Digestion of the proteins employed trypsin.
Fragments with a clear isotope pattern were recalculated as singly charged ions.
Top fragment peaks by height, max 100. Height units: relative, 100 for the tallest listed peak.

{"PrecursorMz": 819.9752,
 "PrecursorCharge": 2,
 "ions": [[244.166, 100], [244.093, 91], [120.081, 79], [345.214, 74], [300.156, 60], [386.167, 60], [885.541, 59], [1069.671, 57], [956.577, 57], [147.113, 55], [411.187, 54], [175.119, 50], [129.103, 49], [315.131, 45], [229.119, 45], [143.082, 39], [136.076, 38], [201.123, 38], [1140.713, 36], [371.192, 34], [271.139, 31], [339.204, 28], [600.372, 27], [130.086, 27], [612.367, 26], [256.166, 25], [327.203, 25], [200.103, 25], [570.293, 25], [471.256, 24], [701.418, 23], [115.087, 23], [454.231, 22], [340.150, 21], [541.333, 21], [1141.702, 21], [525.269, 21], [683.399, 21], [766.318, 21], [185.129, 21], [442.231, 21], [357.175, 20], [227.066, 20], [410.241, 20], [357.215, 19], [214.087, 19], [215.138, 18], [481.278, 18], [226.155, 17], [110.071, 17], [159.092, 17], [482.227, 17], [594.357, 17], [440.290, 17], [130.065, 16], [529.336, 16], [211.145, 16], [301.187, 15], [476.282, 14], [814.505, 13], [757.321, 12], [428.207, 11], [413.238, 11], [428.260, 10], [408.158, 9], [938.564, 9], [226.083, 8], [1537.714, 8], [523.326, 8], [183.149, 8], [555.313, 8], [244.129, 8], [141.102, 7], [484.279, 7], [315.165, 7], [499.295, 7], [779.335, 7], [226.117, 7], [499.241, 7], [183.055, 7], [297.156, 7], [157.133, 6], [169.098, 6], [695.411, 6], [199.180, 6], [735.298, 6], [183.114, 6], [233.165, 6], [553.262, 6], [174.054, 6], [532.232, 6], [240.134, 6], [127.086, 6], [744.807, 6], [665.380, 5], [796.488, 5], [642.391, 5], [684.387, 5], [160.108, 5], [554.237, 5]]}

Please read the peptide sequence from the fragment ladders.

The precursor ion (m/z 819.9752, charge 2+) has a neutral mass of 1637.936 Da.

In the y series, reading runs from the C-terminus and begins at water plus a proton (19.018):
y1 147.113: +128.095 = K
y2 244.166: +97.053 = P
y3 345.214: +101.048 = T
y5 529.336: +184.122 = a gap that may be A + L/I (this step gives no order)
y6 600.372: +71.036 = A
y7 701.418: +101.046 = T
y8 814.505: +113.087 = L/I
y9 885.541: +71.036 = A
y10 956.577: +71.036 = A
y11 1069.671: +113.094 = L/I
Last y ion to MH+: 569.27 = an unread stretch

b ladder, read from the N-terminal end, beginning with a proton (1.007):
b2 143.082: +142.075 = perhaps A + A
b3 271.139: +128.057 = Q
b4 386.167: +115.028 = D
b6 570.293: +184.126 = a gap that may be A + L/I (this step gives no order)

From these steps alone: (142.075 Da)QD(184.126 Da)LAALTA(184.122 Da)TPK. Leu and Ile weigh the same, so both are written L.

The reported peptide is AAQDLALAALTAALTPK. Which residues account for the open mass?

The gap of 142.075 is AA, calculated 142.074.
The gap of 184.126 is LA, calculated 184.121.
The gap of 184.122 is AL, calculated 184.121.
Whole peptide: calculated 1637.935 Da, measured 1637.936.

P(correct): 99%
Marked peaks: 244.166: y2; 345.214: y3; 300.156: internal DLA; 386.167: b4; 885.541: y9; 1069.671: y11; 956.577: y10; 147.113: y1; 129.103: y1-18; 315.131: internal AQD; 143.082: b2; 271.139: b3; 600.372: y6; 130.086: y1-17; 256.166: internal ALA; 327.203: y3-18; 570.293: b6; 701.418: y7; 115.087: a2; 357.175: internal QDL; 357.215: internal AALT; 226.155: y2-18; 482.227: b5-17; 440.290: y4-18; 529.336: y5; 814.505: y8; 413.238: internal DLAL; 938.564: y10-18; 244.129: internal TAA; 226.117: internal TAA-18; 553.262: b6-17; 796.488: y8-18; 684.387: y7-17